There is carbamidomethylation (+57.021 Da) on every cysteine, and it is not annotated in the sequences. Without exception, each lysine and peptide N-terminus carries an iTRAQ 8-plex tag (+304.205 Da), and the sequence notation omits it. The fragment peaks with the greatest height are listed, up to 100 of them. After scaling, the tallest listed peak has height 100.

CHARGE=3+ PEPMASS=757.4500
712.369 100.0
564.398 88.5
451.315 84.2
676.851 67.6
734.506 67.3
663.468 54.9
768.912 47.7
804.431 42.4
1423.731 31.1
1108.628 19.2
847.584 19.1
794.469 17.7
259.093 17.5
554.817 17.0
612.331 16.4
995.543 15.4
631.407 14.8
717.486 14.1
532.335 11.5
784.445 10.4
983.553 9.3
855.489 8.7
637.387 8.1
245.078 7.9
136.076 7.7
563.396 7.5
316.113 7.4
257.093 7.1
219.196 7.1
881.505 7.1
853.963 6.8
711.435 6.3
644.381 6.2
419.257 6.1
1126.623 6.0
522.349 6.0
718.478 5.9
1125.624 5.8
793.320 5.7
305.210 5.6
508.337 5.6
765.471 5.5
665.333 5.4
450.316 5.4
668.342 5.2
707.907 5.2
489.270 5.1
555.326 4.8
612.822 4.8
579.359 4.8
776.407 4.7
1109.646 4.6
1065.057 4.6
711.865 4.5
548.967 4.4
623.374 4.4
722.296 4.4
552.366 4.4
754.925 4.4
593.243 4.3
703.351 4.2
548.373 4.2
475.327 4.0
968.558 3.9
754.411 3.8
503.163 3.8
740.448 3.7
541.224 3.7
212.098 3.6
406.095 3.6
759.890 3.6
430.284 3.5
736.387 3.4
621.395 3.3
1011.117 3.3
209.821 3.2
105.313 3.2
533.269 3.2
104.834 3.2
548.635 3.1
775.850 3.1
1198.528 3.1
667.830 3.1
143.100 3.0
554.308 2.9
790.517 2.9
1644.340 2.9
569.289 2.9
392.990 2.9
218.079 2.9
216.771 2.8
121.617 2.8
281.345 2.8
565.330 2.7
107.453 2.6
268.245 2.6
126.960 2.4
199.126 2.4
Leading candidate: NIVYSNIDEAIAVLK 99%
Chemical formula: C89[13C]14H172N24[15N]2O30
Explained intensity: 43%
Protein match: Large ribosomal subunit protein uL1c (rpl1, A0T0C1)
Organism: Phaeodactylum tricornutum
Neutral mass: 2269.328 Da
Order taken from the database: D8-A10
Fragment ions:
- y2, 564.398
- y1, 451.315
- y4, 734.506
- y3, 663.468
- b10, 1423.731
- b7, 1108.628
- y5, 847.584
- b4, 794.469
- b6, 995.543
- b3, 631.407
- y4-NH3, 717.486
- b2, 532.335
- DE internal, 245.078
- Imm-Y, 136.076
- DEA internal, 316.113
- b5, 881.505
- b1, 419.257
- whole tag, 305.210

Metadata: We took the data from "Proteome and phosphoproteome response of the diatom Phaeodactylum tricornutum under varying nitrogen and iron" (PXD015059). In terms of species, the sample is from Phaeodactylum tricornutum. Recorded for this sample: material: cells. Digestion protease: trypsin. What were the spectra measured on? LTQ Orbitrap Velos.